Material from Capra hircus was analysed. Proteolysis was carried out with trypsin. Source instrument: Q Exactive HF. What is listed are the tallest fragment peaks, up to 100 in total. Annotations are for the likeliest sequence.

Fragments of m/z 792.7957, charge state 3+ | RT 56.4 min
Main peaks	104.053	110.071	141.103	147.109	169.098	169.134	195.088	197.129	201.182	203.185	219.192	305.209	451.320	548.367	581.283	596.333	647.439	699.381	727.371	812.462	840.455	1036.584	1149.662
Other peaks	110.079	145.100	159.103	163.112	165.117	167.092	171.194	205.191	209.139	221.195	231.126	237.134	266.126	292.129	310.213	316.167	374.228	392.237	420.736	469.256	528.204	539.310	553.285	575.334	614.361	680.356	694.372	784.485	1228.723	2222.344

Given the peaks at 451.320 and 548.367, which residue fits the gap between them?
The peaks are 97.047 apart, matching proline (P) with residue mass 97.053.

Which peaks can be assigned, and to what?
{"104.053": "imm(M)", "110.071": "imm(H)", "141.103": "PA-CO internal", "167.092": "GH-CO internal", "169.098": "PA internal", "169.134": "PV-CO internal", "195.088": "GH internal", "197.129": "PV internal", "209.139": "HV-CO internal", "237.134": "HV internal", "266.126": "AGH internal", "305.209": "intact tag", "310.213": "IPV internal", "392.237": "b(1)", "451.320": "y(1)", "539.310": "b(2)", "548.367": "y(2)", "581.283": "PAFAGH internal", "596.333": "b(3)", "614.361": "y(9) 2+", "647.439": "y(3)", "699.381": "a(4)", "727.371": "b(4)", "784.485": "y(4)", "812.462": "a(5)", "840.455": "b(5)", "1036.584": "b(7)", "1149.662": "b(8)", "1228.723": "b(9)-H2O"}

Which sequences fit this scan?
{"(itraq8)-SFGMIPVLPAFAGHVPK(itraq8)": 0.99}